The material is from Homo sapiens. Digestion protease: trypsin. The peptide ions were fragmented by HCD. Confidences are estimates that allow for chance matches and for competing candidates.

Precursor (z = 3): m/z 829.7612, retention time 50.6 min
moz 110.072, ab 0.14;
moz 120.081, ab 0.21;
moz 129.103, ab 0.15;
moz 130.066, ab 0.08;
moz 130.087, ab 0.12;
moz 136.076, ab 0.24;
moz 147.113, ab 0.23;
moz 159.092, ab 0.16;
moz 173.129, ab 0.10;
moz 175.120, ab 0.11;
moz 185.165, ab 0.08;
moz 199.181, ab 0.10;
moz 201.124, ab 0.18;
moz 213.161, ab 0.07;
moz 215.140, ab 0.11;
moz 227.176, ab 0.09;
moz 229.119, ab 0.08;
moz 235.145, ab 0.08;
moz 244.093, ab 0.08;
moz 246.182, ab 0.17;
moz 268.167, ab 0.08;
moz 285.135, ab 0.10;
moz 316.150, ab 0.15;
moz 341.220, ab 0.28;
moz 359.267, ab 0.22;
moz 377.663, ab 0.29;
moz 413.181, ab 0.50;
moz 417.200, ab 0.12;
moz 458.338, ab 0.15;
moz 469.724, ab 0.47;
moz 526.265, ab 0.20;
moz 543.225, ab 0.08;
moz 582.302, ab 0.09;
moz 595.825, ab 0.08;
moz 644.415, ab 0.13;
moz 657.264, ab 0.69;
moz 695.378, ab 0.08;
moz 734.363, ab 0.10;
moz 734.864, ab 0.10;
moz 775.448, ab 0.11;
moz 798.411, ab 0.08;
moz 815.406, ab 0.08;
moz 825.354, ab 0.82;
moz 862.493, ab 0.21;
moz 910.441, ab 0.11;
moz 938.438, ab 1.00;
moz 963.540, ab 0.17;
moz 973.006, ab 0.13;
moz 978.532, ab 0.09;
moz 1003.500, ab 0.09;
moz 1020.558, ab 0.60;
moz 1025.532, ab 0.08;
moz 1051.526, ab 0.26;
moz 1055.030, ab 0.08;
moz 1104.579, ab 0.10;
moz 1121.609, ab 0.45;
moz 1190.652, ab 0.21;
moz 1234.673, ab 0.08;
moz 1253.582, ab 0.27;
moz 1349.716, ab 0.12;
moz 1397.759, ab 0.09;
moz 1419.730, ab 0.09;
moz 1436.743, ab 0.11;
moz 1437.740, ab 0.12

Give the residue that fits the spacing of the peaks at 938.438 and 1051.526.
Observed 113.088, residue mass 113.084, matched to leucine or isoleucine (L/I).

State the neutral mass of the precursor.
2486.262 Da, found by subtracting 1.00728 from the m/z and multiplying the difference by 3.

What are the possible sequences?
1. HFEENPAIISDLTGTSMWVLVK | 0.99

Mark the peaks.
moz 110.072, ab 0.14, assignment H immonium;
moz 120.081, ab 0.21, assignment F immonium;
moz 129.103, ab 0.15, assignment y1-H2O+;
moz 130.066, ab 0.08, assignment none;
moz 130.087, ab 0.12, assignment y1-NH3+;
moz 136.076, ab 0.24, assignment none;
moz 147.113, ab 0.23, assignment y1+;
moz 159.092, ab 0.16, assignment W immonium;
moz 173.129, ab 0.10, assignment internal IS-CO;
moz 175.120, ab 0.11, assignment none;
moz 185.165, ab 0.08, assignment internal VL-CO;
moz 199.181, ab 0.10, assignment internal II-CO;
moz 201.124, ab 0.18, assignment internal IS;
moz 213.161, ab 0.07, assignment internal VL;
moz 215.140, ab 0.11, assignment internal LT;
moz 227.176, ab 0.09, assignment internal II;
moz 229.119, ab 0.08, assignment internal DL;
moz 235.145, ab 0.08, assignment none;
moz 244.093, ab 0.08, assignment internal EN;
moz 246.182, ab 0.17, assignment y2+;
moz 268.167, ab 0.08, assignment none;
moz 285.135, ab 0.10, assignment b2+;
moz 316.150, ab 0.15, assignment internal ISD;
moz 341.220, ab 0.28, assignment none;
moz 359.267, ab 0.22, assignment y3+;
moz 377.663, ab 0.29, assignment b6++;
moz 413.181, ab 0.50, assignment b7++;
moz 417.200, ab 0.12, assignment internal MWV;
moz 458.338, ab 0.15, assignment y4+;
moz 469.724, ab 0.47, assignment b8++;
moz 526.265, ab 0.20, assignment b9++;
moz 543.225, ab 0.08, assignment b4+;
moz 582.302, ab 0.09, assignment none;
moz 595.825, ab 0.08, assignment none;
moz 644.415, ab 0.13, assignment y5+;
moz 657.264, ab 0.69, assignment b5+;
moz 695.378, ab 0.08, assignment none;
moz 734.363, ab 0.10, assignment b13++;
moz 734.864, ab 0.10, assignment b13++ isotope;
moz 775.448, ab 0.11, assignment y6+;
moz 798.411, ab 0.08, assignment none;
moz 815.406, ab 0.08, assignment none;
moz 825.354, ab 0.82, assignment b7+;
moz 862.493, ab 0.21, assignment y7+;
moz 910.441, ab 0.11, assignment a8+;
moz 938.438, ab 1.00, assignment b8+;
moz 963.540, ab 0.17, assignment y8+;
moz 973.006, ab 0.13, assignment none;
moz 978.532, ab 0.09, assignment none;
moz 1003.500, ab 0.09, assignment none;
moz 1020.558, ab 0.60, assignment y9+;
moz 1025.532, ab 0.08, assignment none;
moz 1051.526, ab 0.26, assignment b9+;
moz 1055.030, ab 0.08, assignment none;
moz 1104.579, ab 0.10, assignment y10-NH3+;
moz 1121.609, ab 0.45, assignment y10+;
moz 1190.652, ab 0.21, assignment none;
moz 1234.673, ab 0.08, assignment none;
moz 1253.582, ab 0.27, assignment b11+;
moz 1349.716, ab 0.12, assignment y12+;
moz 1397.759, ab 0.09, assignment none;
moz 1419.730, ab 0.09, assignment y13-NH3+;
moz 1436.743, ab 0.11, assignment y13+;
moz 1437.740, ab 0.12, assignment y13+ isotope

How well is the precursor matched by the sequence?
Taking 829.7578 as the calculated m/z, the error equals +4.1 ppm.